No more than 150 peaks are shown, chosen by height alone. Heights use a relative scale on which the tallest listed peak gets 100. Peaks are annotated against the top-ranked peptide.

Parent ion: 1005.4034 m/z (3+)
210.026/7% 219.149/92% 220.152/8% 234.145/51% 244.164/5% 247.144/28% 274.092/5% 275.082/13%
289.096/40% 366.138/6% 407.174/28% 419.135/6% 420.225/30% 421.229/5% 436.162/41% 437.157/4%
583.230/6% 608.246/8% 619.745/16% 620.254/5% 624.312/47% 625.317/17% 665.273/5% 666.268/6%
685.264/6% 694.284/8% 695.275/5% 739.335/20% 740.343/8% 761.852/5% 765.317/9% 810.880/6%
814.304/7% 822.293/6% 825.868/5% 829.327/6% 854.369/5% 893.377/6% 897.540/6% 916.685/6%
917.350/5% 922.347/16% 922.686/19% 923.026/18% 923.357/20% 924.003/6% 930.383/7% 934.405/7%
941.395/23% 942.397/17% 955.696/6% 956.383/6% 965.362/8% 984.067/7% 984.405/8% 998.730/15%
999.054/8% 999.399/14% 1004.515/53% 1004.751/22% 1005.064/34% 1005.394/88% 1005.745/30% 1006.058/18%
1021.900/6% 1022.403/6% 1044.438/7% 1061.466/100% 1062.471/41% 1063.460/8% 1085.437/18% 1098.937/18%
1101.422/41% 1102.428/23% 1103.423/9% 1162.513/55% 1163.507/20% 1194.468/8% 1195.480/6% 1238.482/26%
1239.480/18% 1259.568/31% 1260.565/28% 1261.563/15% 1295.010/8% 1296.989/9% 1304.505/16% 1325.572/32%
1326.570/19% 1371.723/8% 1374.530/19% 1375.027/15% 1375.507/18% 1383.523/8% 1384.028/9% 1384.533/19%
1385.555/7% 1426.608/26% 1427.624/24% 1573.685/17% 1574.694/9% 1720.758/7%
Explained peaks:
ion	m/z
y2	234.145
y3	420.225
y5	624.312
y6	739.335
y7	854.369
y8	941.395
y9	1101.422
y10	1238.482
y10++	619.745
y13++	822.293
y22++	1304.505
y23++	1384.533
y23+++	923.357
y24+++	956.383
b2	247.144
b3	407.174
b6	666.268
b7	829.327
y20-H2O++	1194.468
y23-H2O++	1375.507
a2	219.149
precursor-CH4SO+++	984.067
precursor+++	1005.394
a2 13C	220.152
y3 13C	421.229
y5 13C	625.317
y6 13C	740.343
y8 13C	942.397
precursor-CH4SO+++ 13C	984.405
y9 13C	1102.428
y9 13C2	1103.423
y10 13C	1239.480
Suggested sequence: FVC[Carbamidomethyl]N[Deamidated]SGYKIEGDEEM[Oxidation]HC[Carbamidomethyl]SDDGFWSK 0.35

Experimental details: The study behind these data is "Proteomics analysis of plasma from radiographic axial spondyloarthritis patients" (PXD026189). Derived from Homo sapiens. Sample details: material: depleted plasma; treatment: adalimumab; clinical group: axial spondyloarthritis, non-responder. Proteolytic enzyme: trypsin. Instrument = Q Exactive HF.